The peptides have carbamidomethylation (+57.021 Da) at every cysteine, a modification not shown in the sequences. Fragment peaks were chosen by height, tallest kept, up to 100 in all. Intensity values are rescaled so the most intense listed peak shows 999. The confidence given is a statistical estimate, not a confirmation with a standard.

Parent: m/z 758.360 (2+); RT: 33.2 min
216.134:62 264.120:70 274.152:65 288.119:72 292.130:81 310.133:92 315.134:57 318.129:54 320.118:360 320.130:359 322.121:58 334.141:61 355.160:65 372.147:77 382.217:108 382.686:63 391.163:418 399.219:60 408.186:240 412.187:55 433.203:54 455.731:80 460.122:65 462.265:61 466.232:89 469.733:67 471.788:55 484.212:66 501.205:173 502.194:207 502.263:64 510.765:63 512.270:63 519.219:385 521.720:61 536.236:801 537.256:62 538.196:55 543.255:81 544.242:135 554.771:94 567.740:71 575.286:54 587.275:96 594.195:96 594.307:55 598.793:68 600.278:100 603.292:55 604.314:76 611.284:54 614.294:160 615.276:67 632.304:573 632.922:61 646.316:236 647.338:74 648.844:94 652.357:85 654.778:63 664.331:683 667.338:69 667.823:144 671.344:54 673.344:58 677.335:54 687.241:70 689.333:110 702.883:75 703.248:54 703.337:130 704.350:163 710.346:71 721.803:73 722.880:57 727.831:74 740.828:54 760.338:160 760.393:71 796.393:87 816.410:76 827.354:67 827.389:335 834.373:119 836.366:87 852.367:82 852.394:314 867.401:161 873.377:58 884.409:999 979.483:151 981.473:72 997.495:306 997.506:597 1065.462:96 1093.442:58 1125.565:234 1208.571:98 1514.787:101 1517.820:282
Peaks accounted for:
y4: 536.24
y5 +K: 664.33
y6 +Y: 827.39
y7 +G: 884.41
y8 +L: 997.50
y9 +Q: 1125.57
y10++ +A: 598.79
b3 +GFD: 320.13
b4 +A: 391.16
b5 +Q: 519.22
b6 +L: 632.30
b7 +G: 689.33
b8 +Y: 852.39
b12++: 667.82
y5-H2O: 646.32
y7-NH3: 867.40
y8-H2O: 979.48
y9-NH3++: 554.77
b5-H2O: 501.21
b5-NH3: 502.19
b6-H2O: 614.29
b6-NH3: 615.28
b8-H2O: 834.37
a3: 292.13
a6: 604.31
int(FDA): 334.14
int(PEQ): 355.16
Candidate: GFDAQLGYKPEQY, 99%
Monoisotopic mass: 1514.7042 Da
Bond coverage: 8 of 12
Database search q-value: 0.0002
From protein: TonB-dependent receptor (CCNA_00210, A0A0H3C4Q2)
Location: 649-661
Precursor neutral mass: 1514.705 Da
Peptide ends: one end was not made by the enzyme
Residues the ladder does not order: G1-D3, P10-Q12

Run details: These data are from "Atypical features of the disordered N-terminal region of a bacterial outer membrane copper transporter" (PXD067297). The sample was sourced from Caulobacter vibrioides NA1000. Sample details: strain: NA1000; medium: PYE. The peptides come from proteins digested with trypsin. Spectrometer: timsTOF Pro.